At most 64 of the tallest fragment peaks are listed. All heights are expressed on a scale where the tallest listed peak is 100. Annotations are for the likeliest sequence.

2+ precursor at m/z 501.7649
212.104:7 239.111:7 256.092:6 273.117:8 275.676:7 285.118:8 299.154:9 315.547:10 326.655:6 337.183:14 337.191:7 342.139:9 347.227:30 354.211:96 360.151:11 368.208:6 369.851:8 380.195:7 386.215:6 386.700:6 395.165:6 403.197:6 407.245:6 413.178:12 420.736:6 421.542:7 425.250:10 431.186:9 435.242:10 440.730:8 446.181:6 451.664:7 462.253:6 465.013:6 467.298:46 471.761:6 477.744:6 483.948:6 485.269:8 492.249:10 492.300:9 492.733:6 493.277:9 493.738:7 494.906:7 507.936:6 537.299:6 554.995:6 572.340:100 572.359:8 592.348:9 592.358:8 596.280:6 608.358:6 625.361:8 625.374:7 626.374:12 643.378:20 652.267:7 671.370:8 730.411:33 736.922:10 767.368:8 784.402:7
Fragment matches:
| m/z | ion |
|---|---|
| 256.092 | b3-17 |
| 273.117 | b3 |
| 342.139 | b4-18 |
| 347.227 | y3 |
| 354.211 | int PQK |
| 360.151 | b4 |
| 413.178 | b5-18 |
| 420.736 | y8-18^2 |
| 425.250 | int APQK |
| 431.186 | b5 |
| 440.730 | b9-17^2 |
| 467.298 | int PQKL |
| 572.340 | y5 |
| 625.361 | y6-18 |
| 643.378 | y6 |
| 730.411 | y7 |
| 767.368 | b8-17 |
| 784.402 | b8 |
Assignment: SGQSAPQKLS (prob. 99%)
Theoretical neutral mass: 1001.5142 Da; Intensity explained: 56%; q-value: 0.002; Taxon: Mus musculus; Order not fixed by the main ion series: S1-Q3, P6-Q7, L9-S10

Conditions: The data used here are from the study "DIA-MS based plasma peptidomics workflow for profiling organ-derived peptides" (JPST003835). Organism(s): Mus musculus. Conditions of this sample: material: cerebellum; extract: endogenous peptide extract. These are peptides measured without any protease digest. The instrument in this experiment was timsTOF HT.